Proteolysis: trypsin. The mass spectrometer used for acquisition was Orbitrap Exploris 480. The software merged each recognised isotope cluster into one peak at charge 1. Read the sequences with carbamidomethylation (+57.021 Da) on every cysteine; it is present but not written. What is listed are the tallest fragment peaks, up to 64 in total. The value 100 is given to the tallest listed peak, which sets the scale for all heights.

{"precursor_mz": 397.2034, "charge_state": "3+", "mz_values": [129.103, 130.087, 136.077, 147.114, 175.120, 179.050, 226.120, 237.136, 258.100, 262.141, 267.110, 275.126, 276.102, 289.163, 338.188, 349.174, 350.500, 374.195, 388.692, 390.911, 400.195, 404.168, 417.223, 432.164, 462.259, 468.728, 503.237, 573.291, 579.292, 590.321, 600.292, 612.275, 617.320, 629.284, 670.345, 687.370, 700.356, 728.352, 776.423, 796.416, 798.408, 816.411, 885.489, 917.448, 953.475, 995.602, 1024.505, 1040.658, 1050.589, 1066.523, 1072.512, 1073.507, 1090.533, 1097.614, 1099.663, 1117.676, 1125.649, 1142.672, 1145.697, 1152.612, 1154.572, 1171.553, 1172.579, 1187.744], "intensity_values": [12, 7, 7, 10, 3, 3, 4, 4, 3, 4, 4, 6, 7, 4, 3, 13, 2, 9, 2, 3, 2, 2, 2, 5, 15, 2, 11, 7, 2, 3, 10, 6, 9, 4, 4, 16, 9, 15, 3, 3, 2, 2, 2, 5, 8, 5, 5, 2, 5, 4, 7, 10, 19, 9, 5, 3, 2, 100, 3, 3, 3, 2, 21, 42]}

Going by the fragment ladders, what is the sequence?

The precursor ion at m/z 397.2034 carries charge 3+, so its neutral mass is 1188.588 Da.

From the C-terminus, the y series, with water plus one proton (19.018) as its origin:
y1 147.114: +128.096 = K
y2 262.141: +115.027 = D
y3 349.174: +87.033 = S
y4 462.259: +113.085 = L/I
y5 590.321: +128.062 = Q
y6 687.370: +97.049 = P
y7 816.411: +129.041 = E
y8 953.475: +137.064 = H
y9 1090.533: +137.058 = H
From the end of the y ladder to the whole peptide (MH+): 99.06 = V

We read the b series from the N-terminus, starting from a proton (1.007):
b2 237.136: +236.129 = possibly H + V (order not shown)
b3 374.195: +137.059 = H
b4 503.237: +129.042 = E
b5 600.292: +97.055 = P
b6 728.352: +128.060 = Q

Calculated mass 1188.589 Da; matched peptide VHHEPQLSDK. The mass differences alone cannot distinguish L from I.

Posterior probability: 99%
Marked peaks: 147.114 is y1, 262.141 is y2, 349.174 is y3, 462.259 is y4, 590.321 is y5, 687.370 is y6, 816.411 is y7, 953.475 is y8, 1090.533 is y9, 237.136 is b2, 374.195 is b3, 503.237 is b4, 600.292 is b5, 728.352 is b6, 129.103 is y1-H2O, 130.087 is y1-NH3, 573.291 is y5-NH3, 670.345 is y6-NH3, 798.408 is y7-H2O, 400.195 is y7-NH3++, 468.728 is y8-NH3++, 1072.512 is y9-H2O, 1073.507 is y9-NH3, 700.356 is a6, 404.168 is int(HHE)